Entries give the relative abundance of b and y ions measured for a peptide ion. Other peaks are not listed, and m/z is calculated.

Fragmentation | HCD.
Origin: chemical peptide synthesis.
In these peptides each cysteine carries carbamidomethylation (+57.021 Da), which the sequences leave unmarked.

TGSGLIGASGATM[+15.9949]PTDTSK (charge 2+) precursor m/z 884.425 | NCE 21
* 416.214; 25 b5
* 529.298; 36 b6
* 648.320; 71 y6
* 657.357; 17 b8
* 795.355; 18 y7
* 805.391; 25 y17(2+)
* 896.403; 29 y8
* 1024.462; 51 y10
* 1111.494; 53 y11
* 1120.530; 28 b13
* 1182.531; 40 y12
* 1239.552; 100 y13
* 1352.636; 43 y14

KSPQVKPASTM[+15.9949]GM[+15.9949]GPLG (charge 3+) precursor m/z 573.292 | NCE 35
* 157.097; 2 b3(2+)
* 189.123; 6 y2
* 216.134; 20 b2
* 286.176; 19 y3
* 313.187; 1 b3
* 343.198; 8 y4
* 418.753; 1 b8(2+)
* 441.246; 6 b4
* 490.233; 1 y5
* 512.793; 6 b10(2+)
* 540.314; 33 b5
* 547.254; 1 y6
* 586.311; 7 b11(2+)
* 614.821; 66 b12(2+)
* 668.409; 7 b6
* 688.339; 7 b13(2+)
* 703.344; 7 y14(2+)
* 716.850; 82 b14(2+)
* 751.871; 32 y15(2+)
* 795.387; 100 y16(2+)
* 1171.614; 1 b11

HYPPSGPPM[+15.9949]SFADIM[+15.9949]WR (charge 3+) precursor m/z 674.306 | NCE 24
* 175.119; 11 y1
* 301.130; 53 b2
* 320.148; 2 b6(2+)
* 361.198; 11 y2
* 368.674; 27 b7(2+)
* 368.676; 27 y5(2+)
* 404.195; 4 y6(2+)
* 417.201; 41 b8(2+)
* 477.729; 9 y7(2+)
* 490.718; 32 b9(2+)
* 495.235; 3 b4
* 508.234; 19 y3
* 521.245; 5 y8(2+)
* 534.234; 20 b10(2+)
* 594.762; 4 y9(2+)
* 607.769; 19 b11(2+)
* 621.318; 23 y4
* 639.289; 100 b6
* 643.287; 38 b12(2+)
* 643.289; 38 y10(2+)
* 691.815; 46 y11(2+)
* 700.801; 6 b13(2+)
* 720.326; 13 y12(2+)
* 736.341; 68 b7
* 736.345; 68 y5
* 757.343; 3 b14(2+)
* 807.382; 85 y6
* 812.368; 7 y14(2+)
* 830.860; 3 b15(2+)
* 833.394; 3 b8
* 860.895; 46 y15(2+)
* 954.450; 23 y7
* 980.429; 11 b9
* 1041.482; 40 y8
* 1067.462; 10 b10
* 1188.518; 7 y9
* 1214.530; 2 b11
* 1285.567; 21 b12
* 1285.570; 21 y10
* 1400.594; 2 b13

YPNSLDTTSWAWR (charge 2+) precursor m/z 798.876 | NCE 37
* 175.119; 45 y1
* 261.123; 26 b2
* 361.198; 18 y2
* 375.166; 10 b3
* 432.235; 22 y3
* 462.198; 9 b4
* 575.282; 1 b5
* 618.315; 20 y4
* 690.309; 3 b6
* 705.347; 34 y5
* 717.344; 4 y12(2+)
* 806.394; 35 y6
* 907.442; 96 y7
* 979.437; 1 b9
* 1022.469; 100 y8
* 1135.553; 37 y9
* 1222.585; 55 y10
* 1336.628; 59 y11
* 1433.681; 6 y12

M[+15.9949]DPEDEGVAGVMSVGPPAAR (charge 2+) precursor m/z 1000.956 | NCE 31
* 175.119; 7 y1
* 246.156; 4 y2
* 263.070; 11 b2
* 360.122; 5 b3
* 414.246; 4 y4
* 489.165; 5 b4
* 511.299; 25 y5
* 568.320; 61 y6
* 604.192; 11 b5
* 667.389; 12 y7
* 733.234; 11 b6
* 754.421; 25 y8
* 790.256; 7 b7
* 869.925; 16 y18(2+)
* 885.461; 46 y9
* 889.324; 13 b8
* 960.362; 5 b9
* 984.530; 14 y10
* 1017.383; 5 b10
* 1041.551; 69 y11
* 1112.588; 100 y12
* 1116.451; 1 b11
* 1211.656; 16 y13
* 1247.492; 1 b12
* 1268.678; 40 y14
* 1397.721; 13 y15
* 1512.748; 11 y16
* 1738.843; 4 y18

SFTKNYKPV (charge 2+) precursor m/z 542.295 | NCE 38
* 118.086; 1 y1
* 215.139; 100 y2
* 235.108; 15 b2
* 336.155; 5 b3
* 343.234; 4 y3
* 374.721; 1 y6(2+)
* 425.245; 1 y7(2+)
* 464.250; 2 b4
* 483.756; 1 b8(2+)
* 498.779; 1 y8(2+)
* 506.297; 1 y4
* 578.293; 10 b5
* 620.340; 3 y5
* 741.357; 6 b6
* 748.435; 2 y6
* 849.483; 3 y7
* 869.452; 1 b7

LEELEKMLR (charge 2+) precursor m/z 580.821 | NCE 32
* 175.119; 28 y1
* 243.134; 79 b2
* 274.173; 2 y4(2+)
* 288.203; 15 y2
* 338.694; 3 y5(2+)
* 372.177; 42 b3
* 395.236; 10 y6(2+)
* 419.243; 25 y3
* 459.758; 43 y7(2+)
* 485.261; 5 b4
* 524.279; 47 y8(2+)
* 547.338; 45 y4
* 614.303; 2 b5
* 676.381; 62 y5
* 789.465; 56 y6
* 873.439; 3 b7
* 918.508; 100 y7
* 1047.550; 30 y8

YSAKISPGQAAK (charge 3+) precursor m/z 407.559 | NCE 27
* 147.113; 17 y1
* 209.126; 1 y4(2+)
* 218.150; 11 y2
* 251.103; 17 b2
* 286.164; 54 y6(2+)
* 289.187; 18 y3
* 322.140; 1 b3
* 325.679; 4 b6(2+)
* 329.680; 5 y7(2+)
* 374.205; 5 b7(2+)
* 386.222; 1 y8(2+)
* 402.716; 2 b8(2+)
* 417.246; 8 y4
* 450.269; 39 y9(2+)
* 466.745; 3 b9(2+)
* 474.267; 42 y5
* 485.788; 25 y10(2+)
* 529.304; 100 y11(2+)
* 563.319; 6 b5
* 571.320; 87 y6
* 650.351; 13 b6
* 658.352; 76 y7
* 771.436; 48 y8
* 804.425; 2 b8
* 899.531; 4 y9
* 932.484; 1 b9

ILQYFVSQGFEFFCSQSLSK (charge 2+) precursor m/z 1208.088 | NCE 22
* 234.145; 17 y2
* 347.229; 16 y3
* 355.234; 22 b3
* 434.261; 21 y4
* 649.352; 23 y6
* 665.366; 48 b5
* 764.434; 68 b6
* 809.382; 28 y7
* 956.451; 53 y8
* 979.525; 26 b8
* 1036.546; 22 b9
* 1095.004; 31 y18(2+)
* 1103.519; 47 y9
* 1183.615; 20 b10
* 1232.562; 26 y10
* 1436.651; 97 y12
* 1564.710; 24 y13
* 1651.742; 100 y14
* 1750.811; 25 y15

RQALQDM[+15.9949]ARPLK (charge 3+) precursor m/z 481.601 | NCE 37
* 143.087; 1 b2(2+)
* 147.113; 31 y1
* 178.606; 4 b3(2+)
* 235.148; 6 b4(2+)
* 260.197; 5 y2
* 285.167; 24 b2
* 292.698; 2 y5(2+)
* 299.177; 3 b5(2+)
* 356.204; 100 b3
* 356.690; 2 b6(2+)
* 357.250; 11 y3
* 366.215; 2 y6(2+)
* 469.288; 83 b4
* 513.351; 9 y4
* 543.777; 13 b9(2+)
* 584.388; 26 y5
* 592.304; 4 b10(2+)
* 597.347; 17 b5
* 648.846; 7 b11(2+)
* 712.374; 33 b6
* 731.423; 7 y6
* 846.450; 10 y7
* 859.409; 1 b7
* 930.446; 1 b8
* 974.509; 2 y8

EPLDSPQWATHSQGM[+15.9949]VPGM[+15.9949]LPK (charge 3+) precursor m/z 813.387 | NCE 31
* 147.113; 15 y1
* 227.103; 8 b2
* 244.166; 90 y2
* 357.250; 16 y3
* 657.321; 15 y12(2+)
* 658.359; 100 y6
* 707.844; 7 y13(2+)
* 743.363; 21 y14(2+)
* 757.428; 6 y7
* 836.403; 37 y15(2+)
* 900.432; 8 y16(2+)
* 904.463; 7 y8
* 948.958; 77 y17(2+)
* 961.485; 23 y9
* 992.474; 33 y18(2+)
* 1049.988; 25 y19(2+)
* 1106.530; 14 y20(2+)
* 1176.575; 23 y11
* 1313.634; 7 y12

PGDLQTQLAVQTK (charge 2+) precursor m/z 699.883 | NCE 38
* 147.113; 19 y1
* 155.081; 16 b2
* 248.160; 26 y2
* 270.108; 100 b3
* 376.219; 17 y3
* 383.193; 20 b4
* 475.287; 16 y4
* 511.251; 17 b5
* 546.325; 18 y5
* 612.299; 4 b6
* 659.409; 12 y6
* 740.357; 10 b7
* 787.467; 5 y7
* 853.441; 7 b8
* 888.515; 13 y8
* 924.479; 9 b9
* 1016.573; 5 y9
* 1023.547; 2 b10
* 1129.658; 2 y10
* 1244.684; 3 y11
* 1301.706; 3 y12

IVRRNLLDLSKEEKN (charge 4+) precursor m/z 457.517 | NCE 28
* 131.081; 2 y2(2+)
* 133.061; 38 y1
* 213.160; 3 b2
* 261.156; 5 y2
* 324.172; 3 y5(2+)
* 367.688; 4 y6(2+)
* 390.198; 6 y3
* 424.230; 20 y7(2+)
* 433.290; 3 b7(2+)
* 479.956; 8 b12(3+)
* 490.804; 100 b8(2+)
* 519.241; 13 y4
* 522.970; 6 b13(3+)
* 538.285; 5 y9(2+)
* 565.669; 50 b14(3+)
* 590.862; 36 b10(2+)
* 647.336; 8 y5
* 654.909; 12 b11(2+)
* 719.430; 5 b12(2+)
* 783.952; 10 b13(2+)